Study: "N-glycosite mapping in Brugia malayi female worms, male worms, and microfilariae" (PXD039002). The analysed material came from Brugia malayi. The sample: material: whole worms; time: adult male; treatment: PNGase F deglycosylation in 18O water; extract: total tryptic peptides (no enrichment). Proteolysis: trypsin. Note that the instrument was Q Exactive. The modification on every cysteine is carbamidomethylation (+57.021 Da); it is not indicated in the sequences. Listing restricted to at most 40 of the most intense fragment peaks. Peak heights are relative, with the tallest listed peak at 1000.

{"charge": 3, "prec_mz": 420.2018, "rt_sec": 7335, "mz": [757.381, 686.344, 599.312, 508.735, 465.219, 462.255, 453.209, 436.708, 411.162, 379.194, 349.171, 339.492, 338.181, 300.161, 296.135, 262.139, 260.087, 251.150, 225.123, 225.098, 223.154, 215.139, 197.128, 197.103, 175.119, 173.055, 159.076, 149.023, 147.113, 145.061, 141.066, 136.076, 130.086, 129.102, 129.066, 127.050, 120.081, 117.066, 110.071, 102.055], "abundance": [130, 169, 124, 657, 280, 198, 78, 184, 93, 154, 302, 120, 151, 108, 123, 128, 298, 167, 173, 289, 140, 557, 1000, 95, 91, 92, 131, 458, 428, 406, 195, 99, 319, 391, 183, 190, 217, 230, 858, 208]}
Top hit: ELSGDASHLSDK, very high, 99%
PTMs: none | Elemental formula: C51H83N15O22 | Calculated mass: 1257.5837 Da | Precursor error: -0.1 ppm | Cleavages seen: 10 of 11 | Source protein: Phosphoglycerate mutase family protein (Bm6322, A0A4E9FJB8) | Protein's organism: Brugia malayi | Precursor neutral mass: 1257.584 Da
Annotated peaks: a1 (102.055) | Imm-H (110.071) | int(SG-CO) (117.066) | int(SG-H2O) (127.050) | y1-H2O (129.102) | y1-NH3 (130.086) | int(AS-H2O) (141.066) | int(SG) (145.061) | y1 (147.113) | int(AS) (159.076) | int(GD) (173.055) | int(SH-CO) (197.103) | a2 (215.139) | int(HL-CO) (223.154) | int(SH) (225.098) | b2-H2O (225.123) | int(HL) (251.150) | int(SGD) (260.087) | y2 (262.139) | int(ASH) (296.135) | y5 2+ (300.161) | int(SHL) (338.181) | y10 3+ (339.492) | y3 (349.171) | y7 2+ (379.194) | int(DASH) (411.162) | y8 2+ (436.708) | int(HLSD) (453.209) | y4 (462.255) | y9 2+ (465.219) | y10 2+ (508.735) | y5 (599.312) | y6 (686.344) | y7 (757.381)